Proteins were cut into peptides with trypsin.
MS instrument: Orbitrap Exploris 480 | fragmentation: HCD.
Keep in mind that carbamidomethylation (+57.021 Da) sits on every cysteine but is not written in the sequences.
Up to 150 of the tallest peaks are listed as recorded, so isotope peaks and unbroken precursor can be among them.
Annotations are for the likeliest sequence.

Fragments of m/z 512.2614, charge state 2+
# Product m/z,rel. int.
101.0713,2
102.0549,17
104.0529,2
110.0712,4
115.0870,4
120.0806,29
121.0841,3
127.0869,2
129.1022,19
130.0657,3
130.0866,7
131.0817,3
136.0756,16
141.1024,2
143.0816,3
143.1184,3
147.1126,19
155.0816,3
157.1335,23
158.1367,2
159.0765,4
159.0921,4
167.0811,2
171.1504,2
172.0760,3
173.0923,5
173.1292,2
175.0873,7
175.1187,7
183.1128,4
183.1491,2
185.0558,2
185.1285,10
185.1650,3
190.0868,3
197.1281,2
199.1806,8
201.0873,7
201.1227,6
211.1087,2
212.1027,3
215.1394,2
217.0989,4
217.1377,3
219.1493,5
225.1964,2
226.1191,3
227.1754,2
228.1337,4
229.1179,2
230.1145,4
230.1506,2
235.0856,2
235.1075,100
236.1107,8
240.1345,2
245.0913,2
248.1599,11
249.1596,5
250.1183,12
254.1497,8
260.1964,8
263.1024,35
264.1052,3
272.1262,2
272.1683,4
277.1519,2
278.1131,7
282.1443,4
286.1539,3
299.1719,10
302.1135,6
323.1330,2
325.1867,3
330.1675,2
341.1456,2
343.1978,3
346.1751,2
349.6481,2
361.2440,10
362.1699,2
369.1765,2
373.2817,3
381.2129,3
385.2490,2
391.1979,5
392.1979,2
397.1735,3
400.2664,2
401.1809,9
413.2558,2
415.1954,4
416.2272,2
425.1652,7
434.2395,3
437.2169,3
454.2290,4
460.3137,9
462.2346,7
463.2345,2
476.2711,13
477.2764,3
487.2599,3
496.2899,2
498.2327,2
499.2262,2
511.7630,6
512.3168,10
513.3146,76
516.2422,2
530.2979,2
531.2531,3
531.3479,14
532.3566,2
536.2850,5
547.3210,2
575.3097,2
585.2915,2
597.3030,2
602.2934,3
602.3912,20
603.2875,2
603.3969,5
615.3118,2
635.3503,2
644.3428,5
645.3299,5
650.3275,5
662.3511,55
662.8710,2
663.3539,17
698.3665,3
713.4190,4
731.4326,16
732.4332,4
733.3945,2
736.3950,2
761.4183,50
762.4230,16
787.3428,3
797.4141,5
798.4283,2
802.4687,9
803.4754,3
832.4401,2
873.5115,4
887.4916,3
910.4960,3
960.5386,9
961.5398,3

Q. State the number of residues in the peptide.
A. 8 residues in total.

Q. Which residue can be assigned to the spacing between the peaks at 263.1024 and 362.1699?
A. A difference of 99.0675 is observed; it matches valine (V), residue mass 99.0684.

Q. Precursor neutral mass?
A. The value is 1022.508 Da, the product of (m/z − 1.00728) and 2.

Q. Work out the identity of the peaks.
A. 120.0806 [F immonium], 121.0841 [F immonium iso1], 129.1022 [y(1)-H2O], 130.0866 [y(1)-NH3], 147.1126 [y(1)], 159.0921 [W immonium], 197.1281 [internal-LT-H2O], 201.1227 [internal-DL-CO], 215.1394 [internal-LT], 229.1179 [internal-DL], 230.1506 [y(2)-H2O], 235.1075 [a(2)], 236.1107 [a(2) iso1], 245.0913 [b(2)-H2O], 248.1599 [y(2)], 263.1024 [b(2)], 264.1052 [b(2) iso1], 286.1539 [internal-VW], 302.1135 [internal-WD], 330.1675 [internal-DLT], 361.2440 [y(3)], 362.1699 [b(3)], 381.2129 [y(6)^2], 401.1809 [internal-VWD], 415.1954 [internal-WDL], 476.2711 [y(4)], 477.2764 [y(4) iso1], 516.2422 [internal-WDLT], 644.3428 [y(5)-H2O], 645.3299 [y(5)-NH3], 662.3511 [y(5)], 663.3539 [y(5) iso1], 761.4183 [y(6)], 762.4230 [y(6) iso1]

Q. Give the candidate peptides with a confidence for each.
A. {"DFVWDLTK": "99%"}
Looks chimeric with: ALNYISAAEAASLIK (3+, m/z 512.29): 185.1285 [b(2)], 260.1964 [y(2)], 299.1719 [b(3)], 373.2817 [y(3)], 460.3137 [y(4)], 462.2346 [b(4)], 531.3479 [y(5)], 731.4326 [y(7)], 802.4687 [y(8)], 960.5386 [y(10)]